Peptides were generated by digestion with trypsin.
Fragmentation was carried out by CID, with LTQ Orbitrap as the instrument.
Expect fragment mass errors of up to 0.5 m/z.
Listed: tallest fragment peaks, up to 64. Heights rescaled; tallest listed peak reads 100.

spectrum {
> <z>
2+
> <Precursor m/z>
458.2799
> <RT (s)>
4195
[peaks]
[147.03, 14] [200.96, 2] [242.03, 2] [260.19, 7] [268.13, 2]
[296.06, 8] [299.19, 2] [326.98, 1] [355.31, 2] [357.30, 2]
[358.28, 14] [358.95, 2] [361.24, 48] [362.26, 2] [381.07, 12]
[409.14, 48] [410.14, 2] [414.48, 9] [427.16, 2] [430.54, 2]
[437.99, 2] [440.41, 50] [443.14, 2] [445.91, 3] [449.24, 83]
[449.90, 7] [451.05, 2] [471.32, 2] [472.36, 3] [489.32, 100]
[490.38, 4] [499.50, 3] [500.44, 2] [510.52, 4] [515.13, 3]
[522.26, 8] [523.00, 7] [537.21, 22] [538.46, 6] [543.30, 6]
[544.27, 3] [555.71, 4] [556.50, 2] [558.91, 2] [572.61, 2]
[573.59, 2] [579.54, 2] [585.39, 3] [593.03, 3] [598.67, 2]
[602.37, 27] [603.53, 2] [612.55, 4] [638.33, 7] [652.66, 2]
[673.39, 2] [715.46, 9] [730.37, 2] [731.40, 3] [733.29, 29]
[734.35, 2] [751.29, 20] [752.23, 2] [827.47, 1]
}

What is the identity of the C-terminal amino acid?
Lysine, symbol K.

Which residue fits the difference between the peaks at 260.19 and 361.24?
Observed 101.05, residue mass 101.05, matched to threonine (T).

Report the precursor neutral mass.
In daltons, 914.545, from (m/z − 1.00728) × 2.

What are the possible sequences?
EALLQTIK [confident]

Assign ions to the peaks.
y(1) = 147.03 | y(2) = 260.19 | y(3) = 361.24 | y(4) = 489.32 | y(5) = 602.37 | y(6) = 715.46 | y(6)²⁺ = 358.28 | y(4)-H2O = 471.32 | y(4)-NH3 = 472.36 | y(5)-NH3 = 585.39 | b(3)-H2O = 296.06 | b(4)-H2O = 409.14 | b(5)-H2O = 537.21 | b(6)-H2O = 638.33 | b(7)-H2O = 751.29 | parent-H2O²⁺ = 449.24 | y(3) iso1 = 362.26 | b(4)-H2O iso1 = 410.14 | y(4) iso1 = 490.38 | y(5) iso1 = 603.53 | b(7)-H2O iso1 = 752.23

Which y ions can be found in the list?
y1, y2, y3, y4, y5 and y6.

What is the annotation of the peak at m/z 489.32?
m/z 489.32, ion y(4), the last 4 residues (QTIK), charge 1+.